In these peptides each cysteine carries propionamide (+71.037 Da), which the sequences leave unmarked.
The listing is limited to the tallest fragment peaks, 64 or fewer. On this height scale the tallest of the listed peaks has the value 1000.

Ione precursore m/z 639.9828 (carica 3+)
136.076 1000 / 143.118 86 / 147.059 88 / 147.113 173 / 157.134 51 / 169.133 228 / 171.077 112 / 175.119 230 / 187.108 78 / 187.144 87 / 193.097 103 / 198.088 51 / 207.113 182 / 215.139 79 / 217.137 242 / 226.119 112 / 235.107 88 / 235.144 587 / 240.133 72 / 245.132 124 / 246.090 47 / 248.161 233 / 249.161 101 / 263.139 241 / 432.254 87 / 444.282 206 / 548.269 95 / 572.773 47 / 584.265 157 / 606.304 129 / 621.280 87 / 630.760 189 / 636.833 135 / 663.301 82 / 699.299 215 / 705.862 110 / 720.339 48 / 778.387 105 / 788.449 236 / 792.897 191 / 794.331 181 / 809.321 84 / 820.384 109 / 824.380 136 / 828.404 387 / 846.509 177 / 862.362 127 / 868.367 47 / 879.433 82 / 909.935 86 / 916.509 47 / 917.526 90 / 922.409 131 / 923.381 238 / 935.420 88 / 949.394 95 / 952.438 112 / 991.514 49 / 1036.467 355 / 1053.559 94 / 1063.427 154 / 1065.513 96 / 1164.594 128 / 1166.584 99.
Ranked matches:
  VYACEVT(+27.99)HQGLSSPVTK [85%]
Modified residues: formylation on T7; Molecular formula: C83H132N22O28S; Share of listed intensity explained: 40%; Cleavages seen: 10 of 16; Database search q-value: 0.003; Measured neutral mass: 1916.927 Da; Order not fixed by the main ion series: E5-T7, G10-S13, P14-V15
Peaks accounted for: 136.076 = Imm-Y, 235.144 = a2, 828.404 = y15++, 263.139 = b2, 788.449 = y8, 248.161 = y2, 444.282 = y4, 792.897 = y14++, 147.113 = y1, 1164.594 = y11-H2O, 245.132 = b2-H2O, 705.862 = y13++, 1053.559 = y10, 909.935 = y16++, 916.509 = y9

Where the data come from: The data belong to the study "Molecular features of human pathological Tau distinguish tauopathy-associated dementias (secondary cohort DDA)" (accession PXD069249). Taxonomy: Homo sapiens. Sample details: material: brain tissue, Brodmann area 39; extract: sarkosyl-insoluble fraction; clinical group: progressive supranuclear palsy. Peptides were generated by digestion with trypsin. Fragmentation by HCD; spectra measured on Q Exactive HF.